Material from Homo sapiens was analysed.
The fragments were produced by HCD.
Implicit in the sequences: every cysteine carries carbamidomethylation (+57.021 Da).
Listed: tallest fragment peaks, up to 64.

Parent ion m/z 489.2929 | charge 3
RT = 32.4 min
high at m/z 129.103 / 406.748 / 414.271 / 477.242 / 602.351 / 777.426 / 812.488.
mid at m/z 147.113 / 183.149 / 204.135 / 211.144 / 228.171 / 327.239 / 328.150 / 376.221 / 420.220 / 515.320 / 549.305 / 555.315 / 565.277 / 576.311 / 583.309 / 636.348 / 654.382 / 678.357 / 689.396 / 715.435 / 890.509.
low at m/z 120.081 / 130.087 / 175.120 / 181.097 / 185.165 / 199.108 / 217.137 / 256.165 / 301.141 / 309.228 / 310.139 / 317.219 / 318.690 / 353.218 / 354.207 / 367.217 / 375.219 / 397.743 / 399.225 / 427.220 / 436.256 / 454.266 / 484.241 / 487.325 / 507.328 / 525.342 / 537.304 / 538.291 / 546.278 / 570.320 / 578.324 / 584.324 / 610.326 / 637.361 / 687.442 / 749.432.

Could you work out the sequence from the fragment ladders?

The uncharged mass of the precursor at m/z 489.2929 (3+) is 1464.857 Da.

y ladder (C-terminus first), start = water + proton (19.018):
y1 147.113: +128.095 = K
y2 204.135: +57.022 = G
y3 317.219: +113.084 = L/I
y4 414.271: +97.052 = P
y5 515.320: +101.049 = T
y6 602.351: +87.031 = S
y7 715.435: +113.084 = L/I
y8 812.488: +97.053 = P
The gap from the last y ion to the whole peptide (MH+) is 653.38, which corresponds to a gap, not read here

b series (read from the N-terminus; start 1.007, a proton):
b2 228.171: +227.164 = a mass that would fit K + V
b3 327.239: +99.068 = V
b5 525.342: +198.103 = a mass that would fit P + T
b6 654.382: +129.040 = E

That gives [227.164]V[198.103]EPLSTPLGK; these steps do not settle the rest. Leu and Ile weigh the same, so both are written L.

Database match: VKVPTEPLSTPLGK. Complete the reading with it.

VK accounts for the 227.164 gap (calc. 227.163).
PT accounts for the 198.103 gap (calc. 198.100).
Total: 1464.855 Da calculated, 1464.857 Da from the precursor.

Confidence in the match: confident, 99%
Peak identities:
147.113 → y1
204.135 → y2
317.219 → y3
414.271 → y4
515.320 → y5
602.351 → y6
715.435 → y7
812.488 → y8
406.748 → y8^2
570.320 → y11^2
228.171 → b2
327.239 → b3
525.342 → b5
654.382 → b6
376.221 → b7^2
129.103 → y1-18
130.087 → y1-17
397.743 → y8-18^2
211.144 → b2-17
309.228 → b3-18
507.328 → b5-18
637.361 → b6-17
318.690 → b6-18^2
367.217 → b7-18^2
181.097 → internal PT-18
199.108 → internal PT
310.139 → internal PTE-18
328.150 → internal PTE
399.225 → internal PLST
427.220 → internal VPTE
538.291 → internal PTEPL